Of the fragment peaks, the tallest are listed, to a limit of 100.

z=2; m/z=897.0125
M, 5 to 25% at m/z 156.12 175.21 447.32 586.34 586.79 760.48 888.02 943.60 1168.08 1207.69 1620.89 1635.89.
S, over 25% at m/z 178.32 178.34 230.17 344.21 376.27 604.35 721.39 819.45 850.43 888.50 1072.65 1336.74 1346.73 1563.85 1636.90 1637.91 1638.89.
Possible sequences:
- (tmt)-NIEK(tmt)EC(cam)NAK(tmt), probability 99%
Formula: C68[13C]12H136N17[15N]3O23S | Explained intensity: 54% | Source protein: Splicing factor 1 (SF1, Q15637) | Residues: 166-174 | Organism: Homo sapiens | Precursor neutral mass: 1792.010 Da | Order not shown by the fragments: C6-N7
Peaks accounted for: 230.17 is cleaved tag | 888.50 is precursor-NH3++ | 344.21 is b1+ | 376.27 is y1+ | 604.35 is y6++ | 1346.73 is b7+ | 721.39 is y4+ | 1336.74 is y7+ | 850.43 is y5+ | 1072.65 is b5+ | 943.60 is b4+ | 586.34 is b3+ | 1207.69 is y6+ | 888.02 is precursor-H2O++ | 447.32 is y2+

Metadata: The sample was prepared from Homo sapiens. Experimental condition: material: cultured cells. Enzyme: trypsin. Note that the data were acquired on Orbitrap Fusion Lumos with HCD fragmentation.